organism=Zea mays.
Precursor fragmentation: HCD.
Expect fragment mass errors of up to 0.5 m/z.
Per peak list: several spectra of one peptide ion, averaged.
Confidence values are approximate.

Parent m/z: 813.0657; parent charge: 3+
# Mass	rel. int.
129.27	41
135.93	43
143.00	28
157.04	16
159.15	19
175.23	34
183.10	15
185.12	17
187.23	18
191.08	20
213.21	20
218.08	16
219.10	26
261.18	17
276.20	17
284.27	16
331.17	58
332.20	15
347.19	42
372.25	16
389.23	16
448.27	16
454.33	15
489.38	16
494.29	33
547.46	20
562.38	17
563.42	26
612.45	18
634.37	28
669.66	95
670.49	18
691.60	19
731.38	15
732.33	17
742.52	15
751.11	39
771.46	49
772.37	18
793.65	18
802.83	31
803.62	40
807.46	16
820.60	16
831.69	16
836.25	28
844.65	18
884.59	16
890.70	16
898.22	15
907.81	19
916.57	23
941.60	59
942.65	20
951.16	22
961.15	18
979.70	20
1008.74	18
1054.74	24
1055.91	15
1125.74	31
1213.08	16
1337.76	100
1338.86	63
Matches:
1) SMQFLC[+57.0215]GLYPDALGIHSVC[+57.0215]LR (0.99)
Chemical formula: C107H169N29O30S3 | Monoisotopic mass: 2436.1752 Da | Explained intensity: 48% | Cleavages seen: 15 of 20 | Residues whose order the peaks leave open: S1-M2, L5-C6, G7-L8, P10-D11, C19-L20
Annotation:
175.23  y1
448.27  y3
547.46  y4
634.37  y5
771.46  y6
884.59  y7
941.60  y8
1054.74  y9
1125.74  y10
563.42  y10 2+
1337.76  y12
669.66  y12 2+
751.11  y13 2+
836.25  y15 2+
219.10  b2
347.19  b3
494.29  b4
191.08  a2
772.37  y6 M+1
942.65  y8 M+1
1055.91  y9 M+1
1338.86  y12 M+1